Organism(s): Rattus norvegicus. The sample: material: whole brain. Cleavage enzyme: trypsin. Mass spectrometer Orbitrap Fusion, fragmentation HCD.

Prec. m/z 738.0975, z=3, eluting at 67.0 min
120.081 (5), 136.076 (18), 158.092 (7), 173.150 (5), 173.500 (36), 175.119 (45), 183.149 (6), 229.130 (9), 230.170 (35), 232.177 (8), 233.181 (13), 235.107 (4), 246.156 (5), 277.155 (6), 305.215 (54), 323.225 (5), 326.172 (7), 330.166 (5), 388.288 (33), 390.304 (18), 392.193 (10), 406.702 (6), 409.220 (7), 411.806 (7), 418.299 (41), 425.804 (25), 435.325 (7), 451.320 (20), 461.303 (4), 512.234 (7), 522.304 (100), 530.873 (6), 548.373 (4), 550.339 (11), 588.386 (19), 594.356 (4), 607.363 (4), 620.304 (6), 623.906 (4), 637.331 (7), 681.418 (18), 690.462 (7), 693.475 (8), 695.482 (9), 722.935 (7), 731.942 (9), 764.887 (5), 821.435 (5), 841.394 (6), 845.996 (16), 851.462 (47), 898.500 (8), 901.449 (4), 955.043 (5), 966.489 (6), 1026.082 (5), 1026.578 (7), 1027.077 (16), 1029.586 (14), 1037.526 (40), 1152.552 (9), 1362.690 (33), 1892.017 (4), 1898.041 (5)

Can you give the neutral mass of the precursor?
Using (m/z − 1.00728) × 3, the mass is 2211.271 Da.

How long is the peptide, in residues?
Residues: 14.

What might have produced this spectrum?
(+304.21)-LK(+304.21)PIDADTIDIYAR [confident]

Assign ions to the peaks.
Y immonium (136.076); y1-NH3 (158.092); y1 (175.119); y2-NH3 (229.130); int. YA (235.107); y2 (246.156); int. IY (277.155); cleaved tag (305.215); int. PID (326.172); int. DTI (330.166); a1 (390.304); y3-NH3 (392.193); y3 (409.220); b1 (418.299); b2^2 (425.804); int. PIDAD (512.234); y4 (522.304); b4^2 (530.873); b5^2 (588.386); y5-NH3 (620.304); b6^2 (623.906); y5 (637.331); b7^2 (681.418); b8-H2O^2 (722.935); b8^2 (731.942); b10^2 (845.996); y7 (851.462); y8 (966.489); y9 (1037.526); y10 (1152.552); y12 (1362.690)

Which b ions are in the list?
b1, b2, b4, b5, b6, b7, b8 and b10.

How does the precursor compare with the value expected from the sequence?
Using the theoretical m/z of 738.0993, one obtains an error of -2.4 ppm.